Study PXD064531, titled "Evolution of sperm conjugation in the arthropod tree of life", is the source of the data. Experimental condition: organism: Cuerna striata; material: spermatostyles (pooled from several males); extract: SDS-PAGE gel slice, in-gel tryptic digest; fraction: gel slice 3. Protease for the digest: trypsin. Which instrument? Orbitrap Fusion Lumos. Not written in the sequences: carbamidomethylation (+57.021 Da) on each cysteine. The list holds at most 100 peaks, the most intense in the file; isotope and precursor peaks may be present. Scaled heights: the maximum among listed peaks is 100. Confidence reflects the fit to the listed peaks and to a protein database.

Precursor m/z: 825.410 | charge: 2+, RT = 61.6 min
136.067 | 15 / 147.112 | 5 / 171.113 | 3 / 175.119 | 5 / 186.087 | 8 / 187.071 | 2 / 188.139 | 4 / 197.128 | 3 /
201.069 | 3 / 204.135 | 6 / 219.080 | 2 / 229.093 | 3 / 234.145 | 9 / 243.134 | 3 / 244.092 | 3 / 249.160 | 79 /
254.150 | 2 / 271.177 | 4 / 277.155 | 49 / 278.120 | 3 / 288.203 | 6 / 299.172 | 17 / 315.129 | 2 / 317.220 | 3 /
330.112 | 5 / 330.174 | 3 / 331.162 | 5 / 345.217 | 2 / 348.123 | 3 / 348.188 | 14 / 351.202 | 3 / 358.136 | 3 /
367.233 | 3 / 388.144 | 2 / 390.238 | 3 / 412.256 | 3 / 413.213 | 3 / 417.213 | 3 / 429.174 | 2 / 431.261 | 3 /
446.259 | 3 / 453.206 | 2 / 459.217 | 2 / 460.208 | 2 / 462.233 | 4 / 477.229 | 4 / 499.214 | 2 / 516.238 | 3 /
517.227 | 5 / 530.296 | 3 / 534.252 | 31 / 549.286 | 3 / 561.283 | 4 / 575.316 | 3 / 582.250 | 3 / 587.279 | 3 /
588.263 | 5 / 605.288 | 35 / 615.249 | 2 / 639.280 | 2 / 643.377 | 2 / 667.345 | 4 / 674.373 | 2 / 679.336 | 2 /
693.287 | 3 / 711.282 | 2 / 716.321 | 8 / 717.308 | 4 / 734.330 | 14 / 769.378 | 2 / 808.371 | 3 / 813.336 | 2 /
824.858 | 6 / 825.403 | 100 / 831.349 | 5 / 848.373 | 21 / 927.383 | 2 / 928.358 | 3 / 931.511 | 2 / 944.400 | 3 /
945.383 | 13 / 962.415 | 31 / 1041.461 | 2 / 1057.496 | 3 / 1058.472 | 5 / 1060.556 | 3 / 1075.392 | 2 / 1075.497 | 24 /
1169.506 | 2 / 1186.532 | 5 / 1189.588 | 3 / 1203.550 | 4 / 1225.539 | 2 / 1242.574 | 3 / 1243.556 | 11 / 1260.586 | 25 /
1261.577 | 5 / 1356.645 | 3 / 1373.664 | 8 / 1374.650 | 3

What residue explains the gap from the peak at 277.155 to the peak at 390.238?
A residue mass of 113.084, that of leucine or isoleucine (L/I), matches the observed gap of 113.083.

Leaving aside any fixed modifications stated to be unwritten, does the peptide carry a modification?
No modification to report.

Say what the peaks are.
147.112 y1; 234.145 y2; 348.188 y3; 477.229 y4; 534.252 y5; 605.288 y6; 734.330 y7; 848.373 y8; 962.415 y9; 1075.497 y10; 1203.550 y11; 1260.586 y12; 1373.664 y13; 277.155 b2; 390.238 b3; 575.316 b5; 330.174 y3-H2O; 331.162 y3-NH3; 459.217 y4-H2O; 460.208 y4-NH3; 516.238 y5-H2O; 517.227 y5-NH3; 587.279 y6-H2O; 588.263 y6-NH3; 716.321 y7-H2O; 717.308 y7-NH3; 831.349 y8-NH3; 944.400 y9-H2O; 945.383 y9-NH3; 1057.496 y10-H2O; 1058.472 y10-NH3; 1186.532 y11-NH3; 1242.574 y12-H2O; 1243.556 y12-NH3; 1356.645 y13-NH3; 249.160 a2; 825.403 p++; 171.113 internal LG; 186.087 internal GQ; 187.071 internal GE; 229.093 internal NN; 244.092 internal NE; 299.172 internal LGQ; 315.129 internal NEA; 358.136 internal NNE; 388.144 internal GENS; 412.256 internal LGQL; 413.213 internal GQLN; 429.174 internal NNEA; 462.233 internal YLGQ

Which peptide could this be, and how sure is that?
IYLGQLNNEAGENSK
Match confidence: 99%

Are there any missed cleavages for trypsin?
None.